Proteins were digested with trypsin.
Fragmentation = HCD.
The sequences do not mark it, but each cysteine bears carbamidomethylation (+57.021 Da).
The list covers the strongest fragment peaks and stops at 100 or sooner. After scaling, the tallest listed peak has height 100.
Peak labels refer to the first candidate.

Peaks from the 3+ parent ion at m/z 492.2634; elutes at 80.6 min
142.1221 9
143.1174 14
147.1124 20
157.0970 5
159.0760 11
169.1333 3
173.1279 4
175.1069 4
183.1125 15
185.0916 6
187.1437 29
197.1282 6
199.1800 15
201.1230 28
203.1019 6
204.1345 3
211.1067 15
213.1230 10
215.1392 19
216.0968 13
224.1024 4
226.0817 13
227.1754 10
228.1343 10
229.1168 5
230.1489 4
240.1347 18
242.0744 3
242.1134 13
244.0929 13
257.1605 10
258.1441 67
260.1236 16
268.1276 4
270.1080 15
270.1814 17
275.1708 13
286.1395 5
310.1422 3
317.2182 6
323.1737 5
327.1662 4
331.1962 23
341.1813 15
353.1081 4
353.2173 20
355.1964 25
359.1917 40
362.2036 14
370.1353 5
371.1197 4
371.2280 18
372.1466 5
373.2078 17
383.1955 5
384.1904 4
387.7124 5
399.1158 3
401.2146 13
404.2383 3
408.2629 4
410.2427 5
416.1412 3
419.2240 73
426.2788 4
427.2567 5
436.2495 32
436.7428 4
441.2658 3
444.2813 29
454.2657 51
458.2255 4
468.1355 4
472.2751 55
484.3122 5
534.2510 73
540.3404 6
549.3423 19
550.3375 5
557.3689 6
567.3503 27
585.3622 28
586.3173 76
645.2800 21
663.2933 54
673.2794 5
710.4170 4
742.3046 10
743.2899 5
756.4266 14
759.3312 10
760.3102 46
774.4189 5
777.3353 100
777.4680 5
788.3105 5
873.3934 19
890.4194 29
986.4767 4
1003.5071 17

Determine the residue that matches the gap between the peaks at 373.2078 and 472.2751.
The distance between the peaks is 99.0673, which fits the residue mass of valine (V), 99.0684.

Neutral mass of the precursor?
By the relation M = (m/z − 1.00728) × 3, M is 1473.768 Da.

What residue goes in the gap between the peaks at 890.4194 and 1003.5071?
The peaks are 113.0877 apart, matching leucine or isoleucine (L/I) with residue mass 113.0841.

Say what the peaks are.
{"147.1124": "y1 +K", "275.1708": "y2 +Q", "362.2036": "y3 +S", "419.2240": "y4 +G", "534.2510": "y5 +D", "663.2933": "y6 +E", "777.3353": "y7 +N", "890.4194": "y8 +L", "1003.5071": "y9 +L", "215.1392": "b2 +IT", "373.2078": "b4 +TG", "472.2751": "b5 +V", "585.3622": "b6 +L", "257.1605": "y2-H2O", "258.1441": "y2-NH3", "401.2146": "y4-H2O", "645.2800": "y6-H2O", "759.3312": "y7-H2O", "760.3102": "y7-NH3", "873.3934": "y8-NH3", "986.4767": "y9-NH3", "197.1282": "b2-H2O", "355.1964": "b4-H2O", "454.2657": "b5-H2O", "567.3503": "b6-H2O", "187.1437": "a2", "444.2813": "a5", "557.3689": "a6", "157.0970": "int(GV)", "159.0760": "int(TG)", "175.1069": "int(TT-CO)", "185.0916": "int(TT-H2O)", "199.1800": "int(LL-CO)", "203.1019": "int(TT)", "216.0968": "int(SQ)", "226.0817": "int(NE-H2O)", "227.1754": "int(LL)", "228.1343": "int(LN)", "242.1134": "int(TTG-H2O)", "244.0929": "int(NE)", "260.1236": "int(TTG)", "270.1814": "int(GVL)", "359.1917": "int(TTGV)", "371.2280": "int(TGVL)", "416.1412": "int(NEDG)"}

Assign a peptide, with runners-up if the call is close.
ITTGVLLNEDGSQK
Match confidence: 99%

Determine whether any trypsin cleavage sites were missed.
The peptide contains none.

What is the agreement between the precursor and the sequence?
Calculation gives m/z 492.2631, hence an error of +0.6 ppm.

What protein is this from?
DNA-directed RNA polymerase subunit beta (rpoB, Q6MJ09, Bdellovibrio bacteriovorus), residues 1005 to 1018.

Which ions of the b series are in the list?
b2, b4, b5 and b6.